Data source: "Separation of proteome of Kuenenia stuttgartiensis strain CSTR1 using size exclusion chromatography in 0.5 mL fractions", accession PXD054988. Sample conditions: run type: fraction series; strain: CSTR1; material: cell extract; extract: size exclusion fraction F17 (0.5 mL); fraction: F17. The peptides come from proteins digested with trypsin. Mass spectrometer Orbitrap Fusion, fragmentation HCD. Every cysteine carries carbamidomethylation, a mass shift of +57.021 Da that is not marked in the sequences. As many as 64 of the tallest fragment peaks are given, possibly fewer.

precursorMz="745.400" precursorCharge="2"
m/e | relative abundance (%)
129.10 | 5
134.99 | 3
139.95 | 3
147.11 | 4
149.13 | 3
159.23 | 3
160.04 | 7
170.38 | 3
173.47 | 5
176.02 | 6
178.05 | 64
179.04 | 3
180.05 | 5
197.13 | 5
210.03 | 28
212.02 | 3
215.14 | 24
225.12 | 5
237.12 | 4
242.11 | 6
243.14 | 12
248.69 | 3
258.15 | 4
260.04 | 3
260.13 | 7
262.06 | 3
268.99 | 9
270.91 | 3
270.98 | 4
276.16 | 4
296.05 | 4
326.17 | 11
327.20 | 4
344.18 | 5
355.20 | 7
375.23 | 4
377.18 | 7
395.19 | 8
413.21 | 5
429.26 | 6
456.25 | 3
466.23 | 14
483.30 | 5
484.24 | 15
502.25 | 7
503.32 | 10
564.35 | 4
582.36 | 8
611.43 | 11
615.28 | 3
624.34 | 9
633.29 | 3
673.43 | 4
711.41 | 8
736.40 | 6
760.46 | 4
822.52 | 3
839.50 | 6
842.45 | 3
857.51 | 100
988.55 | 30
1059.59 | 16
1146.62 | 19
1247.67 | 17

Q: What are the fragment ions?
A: 147.11 y1+, 276.16 y2+, 375.23 y3+, 503.32 y4+, 673.43 y6+, 760.46 y7+, 857.51 y8+, 429.26 y8++, 988.55 y9+, 1059.59 y10+, 1146.62 y11+, 1247.67 y12+, 624.34 y12++, 243.14 b2+, 344.18 b3+, 502.25 b5+, 633.29 b6+, 129.10 y1-H2O+, 258.15 y2-H2O+, 839.50 y8-H2O+, 225.12 b2-H2O+, 326.17 b3-H2O+, 413.21 b4-H2O+, 484.24 b5-H2O+, 615.28 b6-H2O+, 215.14 a2+, 736.40 precursor-H2O++, 242.11 internal-PSG, 260.13 internal-TSA, 355.20 internal-PSGI, 483.30 internal-PSGIK, 582.36 internal-PSGIKV

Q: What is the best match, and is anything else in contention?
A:
1. ELTSAMPSGIKVEK (almost certain)

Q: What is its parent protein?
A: 6-carboxy-5,6,7,8-tetrahydropterin synthase (queD, Q1Q1D3, Kuenenia stuttgartiensis), residues 93 to 106.

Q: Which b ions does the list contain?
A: b2, b3, b5 and b6.

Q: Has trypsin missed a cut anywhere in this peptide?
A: 1, located after K11.

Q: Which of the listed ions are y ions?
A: y1, y2, y3, y4, y6, y7, y8, y9, y10, y11 and y12.